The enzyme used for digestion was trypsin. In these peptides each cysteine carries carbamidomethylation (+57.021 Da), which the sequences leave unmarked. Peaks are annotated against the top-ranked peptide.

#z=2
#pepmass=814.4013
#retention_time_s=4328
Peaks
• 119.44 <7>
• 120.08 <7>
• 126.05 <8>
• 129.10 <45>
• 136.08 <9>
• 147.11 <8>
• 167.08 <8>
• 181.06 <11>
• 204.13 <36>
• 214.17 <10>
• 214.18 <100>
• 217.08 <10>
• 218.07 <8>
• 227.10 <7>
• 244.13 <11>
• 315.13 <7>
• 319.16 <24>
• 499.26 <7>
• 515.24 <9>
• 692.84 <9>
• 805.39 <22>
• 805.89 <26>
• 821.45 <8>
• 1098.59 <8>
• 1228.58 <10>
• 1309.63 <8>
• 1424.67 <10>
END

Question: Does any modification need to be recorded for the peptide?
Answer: No reportable modification.

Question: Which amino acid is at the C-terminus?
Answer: K, lysine.

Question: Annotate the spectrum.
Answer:
* 120.08 = immonium F
* 129.10 = y(1)-H2O
* 136.08 = immonium Y
* 147.11 = y(1)
* 204.13 = y(2)
* 227.10 = b(2)-NH3
* 244.13 = b(2)
* 319.16 = y(3)
* 515.24 = b(5)
* 692.84 = y(12) 2+
* 805.39 = parent-H2O 2+
* 805.89 = parent-NH3 2+
* 821.45 = y(7)
* 1228.58 = y(10)
* 1309.63 = b(11)
* 1424.67 = b(12)

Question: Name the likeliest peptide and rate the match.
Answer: KDGVDEYNKFIDGK [99%]

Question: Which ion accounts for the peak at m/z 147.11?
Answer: m/z 147.11 is identified as y(1), representing the last residue (K), charge 1+.

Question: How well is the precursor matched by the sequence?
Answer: Computed m/z 814.4018, giving -0.6 ppm error.

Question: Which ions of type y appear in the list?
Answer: y1, y2, y3, y7, y10 and y12.